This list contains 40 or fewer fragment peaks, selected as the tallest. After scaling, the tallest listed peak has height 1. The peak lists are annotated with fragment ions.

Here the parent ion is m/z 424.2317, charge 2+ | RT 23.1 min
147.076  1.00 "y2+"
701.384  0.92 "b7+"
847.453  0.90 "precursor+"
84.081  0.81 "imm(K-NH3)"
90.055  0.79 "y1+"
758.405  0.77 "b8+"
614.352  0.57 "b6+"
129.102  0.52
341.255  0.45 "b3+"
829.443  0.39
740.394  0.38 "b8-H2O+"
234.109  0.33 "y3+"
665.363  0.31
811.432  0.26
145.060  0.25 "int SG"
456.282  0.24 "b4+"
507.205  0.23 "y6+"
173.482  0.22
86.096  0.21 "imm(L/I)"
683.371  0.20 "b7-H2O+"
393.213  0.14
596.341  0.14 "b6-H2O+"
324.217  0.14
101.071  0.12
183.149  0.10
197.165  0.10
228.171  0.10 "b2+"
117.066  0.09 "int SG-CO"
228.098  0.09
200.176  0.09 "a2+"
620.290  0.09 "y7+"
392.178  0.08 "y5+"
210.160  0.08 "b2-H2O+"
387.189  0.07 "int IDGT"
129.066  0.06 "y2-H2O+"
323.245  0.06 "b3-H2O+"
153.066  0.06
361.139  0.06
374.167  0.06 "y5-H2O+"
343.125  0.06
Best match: KVIDGTSGA
Confidence: near certain, 99%
Next best: none
Mods: none
Chemical formula: C35H62N10O14
Calculated monoisotopic mass: 846.4447 Da
Precursor mass error: +4.9 ppm
Explained intensity: 78%
Cleavages seen: 6 of 8
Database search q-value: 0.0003
Source protein: Dual E2 ubiquitin-conjugating enzyme/E3 ubiquitin-protein ligase BIRC6 (BIRC6, Q9NR09)
Location: 92-100
Organism: Homo sapiens
Neutral mass: 846.449 Da

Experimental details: The material is from Homo sapiens. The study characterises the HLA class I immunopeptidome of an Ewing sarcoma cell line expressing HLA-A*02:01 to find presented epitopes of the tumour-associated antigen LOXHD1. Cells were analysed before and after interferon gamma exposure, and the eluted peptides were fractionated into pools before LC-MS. The sample: run type: fraction series; strain: SK-N-MC expressing HLA-A*02:01; material: cells; health: Ewing sarcoma; treatment: untreated; extract: HLA class I peptides (bb7.2 immunoprecipitation); fraction: 7. No protease was added before measurement. The spectra were recorded on Orbitrap Fusion.